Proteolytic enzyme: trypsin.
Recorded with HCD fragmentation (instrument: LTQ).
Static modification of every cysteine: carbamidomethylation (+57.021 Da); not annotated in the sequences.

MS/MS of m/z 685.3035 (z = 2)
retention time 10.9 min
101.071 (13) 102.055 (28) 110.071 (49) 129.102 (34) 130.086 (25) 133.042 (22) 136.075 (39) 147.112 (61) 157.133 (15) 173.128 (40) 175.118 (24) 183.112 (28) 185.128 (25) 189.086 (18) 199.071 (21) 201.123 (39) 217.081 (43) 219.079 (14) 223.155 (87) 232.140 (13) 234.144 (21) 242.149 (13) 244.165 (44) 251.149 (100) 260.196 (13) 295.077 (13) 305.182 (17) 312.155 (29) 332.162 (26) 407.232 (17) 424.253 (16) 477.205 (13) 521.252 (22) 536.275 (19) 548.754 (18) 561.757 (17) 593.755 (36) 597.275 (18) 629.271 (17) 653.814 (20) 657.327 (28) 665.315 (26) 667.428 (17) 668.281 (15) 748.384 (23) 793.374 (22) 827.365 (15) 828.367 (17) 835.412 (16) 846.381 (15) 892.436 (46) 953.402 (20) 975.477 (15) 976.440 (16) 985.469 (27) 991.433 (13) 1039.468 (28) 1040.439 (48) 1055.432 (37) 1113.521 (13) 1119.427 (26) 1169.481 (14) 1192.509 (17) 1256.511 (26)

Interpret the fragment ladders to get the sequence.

The 2+ precursor ion, m/z 685.3035, has neutral mass 1368.592 Da.

Here is the y series, read from the C-terminus and starting from water plus a proton (19.018):
y1 147.112: +128.094 = K
y2 260.196: +113.084 = L/I
y3 407.232: +147.036 = M(+15.99)
y4 536.275: +129.043 = E
y5 665.315: +129.040 = E
y6 793.374: +128.059 = Q
y7 953.402: +160.028 = C(+57.02)
y8 1040.439: +87.037 = S
y9 1169.481: +129.042 = E
y10 1256.511: +87.030 = S
Last y -> MH+ (whole peptide): 113.09 = L/I

The peptide comes out as ISESCQEEM(ox)IK, calculated mass 1368.590 Da. Telling L from I takes more than these masses.

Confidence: firm
Peak labels: y1 (147.112), y2 (260.196), y3 (407.232), y4 (536.275), y5 (665.315), y6 (793.374), y7 (953.402), y7^2 (477.205), y8 (1040.439), y9 (1169.481), y10 (1256.511), b2 (201.123), y1-18 (129.102), y1-17 (130.086), y8-64 (976.440), y10-64 (1192.509), b2-18 (183.112), b3-18 (312.155), a2 (173.128), immonium Q (101.071), immonium E (102.055), immonium C(cam) (133.042)